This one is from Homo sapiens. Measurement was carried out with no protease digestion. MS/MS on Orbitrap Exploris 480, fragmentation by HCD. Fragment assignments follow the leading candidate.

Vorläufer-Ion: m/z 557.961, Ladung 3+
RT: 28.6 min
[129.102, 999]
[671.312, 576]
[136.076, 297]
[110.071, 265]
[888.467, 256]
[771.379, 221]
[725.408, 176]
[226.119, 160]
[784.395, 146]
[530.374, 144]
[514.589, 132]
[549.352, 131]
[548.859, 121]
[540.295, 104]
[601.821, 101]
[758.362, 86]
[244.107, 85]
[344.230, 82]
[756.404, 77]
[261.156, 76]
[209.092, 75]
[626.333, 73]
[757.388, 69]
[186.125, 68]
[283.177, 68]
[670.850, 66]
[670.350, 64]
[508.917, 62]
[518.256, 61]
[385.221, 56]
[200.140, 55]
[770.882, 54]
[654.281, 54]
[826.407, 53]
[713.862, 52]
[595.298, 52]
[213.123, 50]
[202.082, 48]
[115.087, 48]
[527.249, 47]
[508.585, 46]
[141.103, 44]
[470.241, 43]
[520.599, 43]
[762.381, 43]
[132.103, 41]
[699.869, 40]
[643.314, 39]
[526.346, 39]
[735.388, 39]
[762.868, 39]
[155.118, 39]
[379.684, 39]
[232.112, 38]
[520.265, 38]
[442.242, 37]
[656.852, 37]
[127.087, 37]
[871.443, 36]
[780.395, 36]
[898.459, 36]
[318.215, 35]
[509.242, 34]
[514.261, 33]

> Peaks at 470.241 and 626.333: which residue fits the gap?
Measured gap 156.092 versus residue mass 156.101: a match to arginine (R).

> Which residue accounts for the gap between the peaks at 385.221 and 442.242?
With a residue mass of 57.021, glycine (G) matches the gap of 57.021.

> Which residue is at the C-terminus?
L/I, that is, leucine or isoleucine.

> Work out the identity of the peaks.
132.103 [y1+], 470.241 [y4+], 626.333 [y5+], 725.408 [y6+], 888.467 [y7+], 385.221 [b3+], 442.242 [b4+], 671.312 [b6+], 784.395 [b7+], 601.821 [b10++], 670.350 [b11++], 713.862 [b12++], 770.882 [b13++], 871.443 [y7-NH3+], 654.281 [b6-NH3+], 762.381 [b13-NH3++], 643.314 [a6+], 756.404 [a7+], 110.071 [immonium H], 136.076 [immonium Y], 670.850 [b11++ isotope]

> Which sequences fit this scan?
RVEGDNIYVRHSNL, 99%

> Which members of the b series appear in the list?
b3, b4, b6, b7, b10, b11, b12 and b13.

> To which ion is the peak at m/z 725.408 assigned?
Identity of m/z 725.408: y6+ - the last 6 residues (VRHSNL), charge 1+.